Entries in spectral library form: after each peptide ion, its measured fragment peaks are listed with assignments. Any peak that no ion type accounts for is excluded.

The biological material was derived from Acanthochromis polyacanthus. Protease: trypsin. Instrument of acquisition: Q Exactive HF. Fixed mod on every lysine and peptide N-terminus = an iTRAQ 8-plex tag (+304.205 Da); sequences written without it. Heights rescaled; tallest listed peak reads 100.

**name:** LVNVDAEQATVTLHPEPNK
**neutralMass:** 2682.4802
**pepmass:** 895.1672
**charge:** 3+
moz:110.071 | intensity:87 | ion:imm(H);
moz:258.108 | intensity:8 | ion:internal-EQ;
moz:305.210 | intensity:25 | ion:whole tag;
moz:329.146 | intensity:8 | ion:internal-NVD;
moz:390.299 | intensity:10 | ion:a1;
moz:418.293 | intensity:59 | ion:b1;
moz:451.315 | intensity:24 | ion:y1;
moz:517.362 | intensity:29 | ion:b2;
moz:631.406 | intensity:21 | ion:b3;
moz:662.411 | intensity:79 | ion:y3;
moz:730.474 | intensity:18 | ion:b4;
moz:845.501 | intensity:19 | ion:b5;
moz:888.506 | intensity:100 | ion:y5;
moz:916.537 | intensity:17 | ion:b6;
moz:1025.559 | intensity:13 | ion:y6;
moz:1045.581 | intensity:18 | ion:b7;
moz:1239.686 | intensity:8 | ion:y8;
moz:1244.669 | intensity:11 | ion:b9
END
Est. probability: 0.99

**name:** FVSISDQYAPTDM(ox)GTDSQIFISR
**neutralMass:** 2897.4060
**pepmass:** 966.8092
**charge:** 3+
moz:136.076 | intensity:100 | ion:imm(Y);
moz:171.113 | intensity:14 | ion:internal-PT-CO;
moz:175.119 | intensity:25 | ion:y1;
moz:199.108 | intensity:11 | ion:internal-PT;
moz:203.066 | intensity:11 | ion:internal-SD;
moz:244.093 | intensity:10 | ion:internal-DQ;
moz:262.151 | intensity:48 | ion:y2;
moz:305.211 | intensity:16 | ion:whole tag;
moz:314.134 | intensity:18 | ion:internal-PTD;
moz:331.124 | intensity:12 | ion:internal-SDQ;
moz:375.235 | intensity:25 | ion:y3;
moz:452.278 | intensity:47 | ion:b1;
moz:522.303 | intensity:39 | ion:y4;
moz:551.348 | intensity:49 | ion:b2;
moz:620.368 | intensity:19 | ion:b3-H2O;
moz:635.388 | intensity:13 | ion:y5;
moz:638.380 | intensity:32 | ion:b3;
moz:733.454 | intensity:18 | ion:b4-H2O;
moz:751.467 | intensity:26 | ion:b4;
moz:792.369 | intensity:9 | ion:y14^2+;
moz:838.496 | intensity:14 | ion:b5;
moz:850.479 | intensity:31 | ion:y7;
moz:953.523 | intensity:29 | ion:b6;
moz:1081.581 | intensity:51 | ion:b7;
moz:1123.573 | intensity:25 | ion:y10;
moz:1206.613 | intensity:11 | ion:y11-CH4SO;
moz:1244.648 | intensity:20 | ion:b8;
moz:1315.682 | intensity:24 | ion:b9;
moz:1519.741 | intensity:19 | ion:y14-CH4SO;
moz:1583.734 | intensity:10 | ion:y14
END
Est. probability: 0.99